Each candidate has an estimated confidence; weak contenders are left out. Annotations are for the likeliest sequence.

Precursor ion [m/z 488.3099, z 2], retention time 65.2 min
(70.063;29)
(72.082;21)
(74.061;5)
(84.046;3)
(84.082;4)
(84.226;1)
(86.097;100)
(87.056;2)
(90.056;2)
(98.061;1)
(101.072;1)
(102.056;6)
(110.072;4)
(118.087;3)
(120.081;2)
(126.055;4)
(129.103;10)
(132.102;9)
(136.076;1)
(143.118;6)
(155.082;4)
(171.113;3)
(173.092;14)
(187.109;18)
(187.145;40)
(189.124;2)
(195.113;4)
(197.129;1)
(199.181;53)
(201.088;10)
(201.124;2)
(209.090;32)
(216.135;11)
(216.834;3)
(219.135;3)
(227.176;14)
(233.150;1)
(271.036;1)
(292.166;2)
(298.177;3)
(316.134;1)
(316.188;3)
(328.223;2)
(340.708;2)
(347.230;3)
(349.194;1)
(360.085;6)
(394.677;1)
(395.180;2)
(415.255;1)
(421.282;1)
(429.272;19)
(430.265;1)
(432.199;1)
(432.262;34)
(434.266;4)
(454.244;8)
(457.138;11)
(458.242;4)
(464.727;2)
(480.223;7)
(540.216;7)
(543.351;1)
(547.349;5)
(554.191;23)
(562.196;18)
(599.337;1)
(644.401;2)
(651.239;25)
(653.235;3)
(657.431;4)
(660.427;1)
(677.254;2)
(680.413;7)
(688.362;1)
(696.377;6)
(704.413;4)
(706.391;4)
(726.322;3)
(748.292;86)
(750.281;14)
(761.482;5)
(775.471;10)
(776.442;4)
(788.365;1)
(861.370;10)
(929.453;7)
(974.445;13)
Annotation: y1 +V at 118.09, y2 +T at 219.14, y3 +K at 347.23, y4 +S at 434.27, y5 +I at 547.35, y6 +L at 660.43, y7 +T at 761.48, b3 +TLT at 316.19, b4 +L at 429.27, y2-18 at 201.12, b2-18 at 197.13, b3-18 at 298.18, a1 at 74.06, a2 at 187.15, LTL internal at 328.22, TLIS internal at 415.26, ISKT internal at 430.27, immonium V at 72.08, immonium K-17 at 84.08, immonium L/I at 86.10
Ranking: {"TLTLISKTV": 0.99}
Modified residues: none; Molecular formula: C44H82N10O14; Calculated mass: 974.6012 Da; Mass error: +4.1 ppm; Cleavages seen: 7 of 8; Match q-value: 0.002; Protein: Ras GTPase-activating protein 3 (RASA3, Q14644); Species: Homo sapiens

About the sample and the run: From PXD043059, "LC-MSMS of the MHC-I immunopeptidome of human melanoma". Sample origin: Homo sapiens. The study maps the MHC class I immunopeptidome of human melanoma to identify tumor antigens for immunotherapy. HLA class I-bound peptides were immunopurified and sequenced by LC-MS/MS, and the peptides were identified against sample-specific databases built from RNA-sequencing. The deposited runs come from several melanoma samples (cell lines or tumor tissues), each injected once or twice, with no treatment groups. Recorded for this sample: extract: MHC class I immunoprecipitated peptides. No digest: the peptides were measured without adding a protease. The instrument was orbitrap.